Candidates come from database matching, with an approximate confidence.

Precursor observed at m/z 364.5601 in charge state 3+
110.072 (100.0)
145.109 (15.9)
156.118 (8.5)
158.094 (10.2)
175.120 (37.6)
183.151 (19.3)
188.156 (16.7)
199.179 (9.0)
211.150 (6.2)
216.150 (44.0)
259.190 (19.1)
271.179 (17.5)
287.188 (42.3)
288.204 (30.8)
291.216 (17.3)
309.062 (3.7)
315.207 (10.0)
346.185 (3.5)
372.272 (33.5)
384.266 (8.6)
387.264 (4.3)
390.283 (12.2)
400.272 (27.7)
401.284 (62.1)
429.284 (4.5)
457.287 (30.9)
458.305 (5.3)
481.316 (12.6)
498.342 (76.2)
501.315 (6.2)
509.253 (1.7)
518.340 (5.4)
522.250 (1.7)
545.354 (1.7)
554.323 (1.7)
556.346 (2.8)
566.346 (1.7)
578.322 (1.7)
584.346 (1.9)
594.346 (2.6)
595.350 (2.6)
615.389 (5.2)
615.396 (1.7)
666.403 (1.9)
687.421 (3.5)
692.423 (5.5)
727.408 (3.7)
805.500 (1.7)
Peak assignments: 175.120 [y1 +R]; 288.204 [y2 +L]; 401.284 [y3 +L]; 498.342 [y4 +P]; 692.423 [y6 +GH]; 805.500 [y7 +L]; 216.150 [b1 +[iTRAQ4plex]-A]; 287.188 [b2 +A]; 400.272 [b3 +L]; 457.287 [b4 +G]; 594.346 [b5 +H]; 158.094 [y1-NH3]; 271.179 [y2-NH3]; 384.266 [y3-NH3]; 481.316 [y4-NH3]; 259.190 [a2]; 372.272 [a3]; 110.072 [imm H]; 145.109 [cleaved tag]
Matches:
- [iTRAQ4plex]-AALGHPLLR	99%
Mods: an iTRAQ 4-plex tag on the N-terminus | Theoretical neutral mass: 1090.6733 Da | Matched intensity: 78% | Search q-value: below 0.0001 | Protein: Glycine--tRNA ligase alpha subunit (glyQ, B7J7P7) | Residues: 280-288 | Protein's organism: Acidithiobacillus ferrooxidans | Order not shown by the fragments: none

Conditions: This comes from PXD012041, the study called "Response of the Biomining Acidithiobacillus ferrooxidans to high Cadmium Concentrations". The origin of the sample is Acidithiobacillus ferrooxidans ATCC 53993. The sample: strain: ATCC 53993; material: cells; itraq mix: control (114), adapted to 100 mM CdSO4 (115), 60 min shock in 75 mM CdSO4 (116). Proteolytic enzyme: trypsin. MS instrument: TripleTOF 5600.